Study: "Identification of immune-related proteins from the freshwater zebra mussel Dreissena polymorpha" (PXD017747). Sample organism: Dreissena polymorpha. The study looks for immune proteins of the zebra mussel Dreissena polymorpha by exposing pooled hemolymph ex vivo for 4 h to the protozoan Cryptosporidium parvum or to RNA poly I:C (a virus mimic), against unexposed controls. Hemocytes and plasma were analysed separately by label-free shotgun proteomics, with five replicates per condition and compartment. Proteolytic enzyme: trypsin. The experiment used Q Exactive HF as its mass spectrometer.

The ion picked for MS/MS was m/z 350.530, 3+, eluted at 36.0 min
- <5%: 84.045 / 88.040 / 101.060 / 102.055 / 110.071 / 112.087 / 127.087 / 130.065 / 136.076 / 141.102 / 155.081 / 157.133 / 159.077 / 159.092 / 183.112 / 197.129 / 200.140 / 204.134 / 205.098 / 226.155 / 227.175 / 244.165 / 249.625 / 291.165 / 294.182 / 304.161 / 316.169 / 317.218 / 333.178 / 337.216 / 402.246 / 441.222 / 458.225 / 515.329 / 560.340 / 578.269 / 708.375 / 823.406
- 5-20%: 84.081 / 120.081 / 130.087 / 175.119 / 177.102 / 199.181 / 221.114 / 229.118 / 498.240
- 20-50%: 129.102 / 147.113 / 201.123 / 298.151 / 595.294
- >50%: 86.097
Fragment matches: 175.119 y1, 304.161 y2, 441.222 y3, 221.114 y3++, 498.240 y4, 249.625 y4++, 595.294 y5, 298.151 y5++, 708.375 y6, 823.406 y7, 227.175 b2, 578.269 y5-NH3, 199.181 a2, 127.087 internal-PG-CO, 155.081 internal-PG, 201.123 internal-ID-CO, 229.118 internal-ID, 84.045 immonium E-H2O, 86.097 immonium L/I, 88.040 immonium D, 102.055 immonium E, 110.071 immonium H, 112.087 immonium R-NH3
Call: LIDLPGHER (very strong)
PTMs: none; Calculated mass: 1048.5665 Da; Intensity explained: 63%; Bond coverage: 7 of 8; From protein: Signal recognition particle receptor subunit beta (DPMN_129425, A0A9D4H4N2); Position in protein: 500-508; Species: Dreissena polymorpha; Residues the ladder does not order: none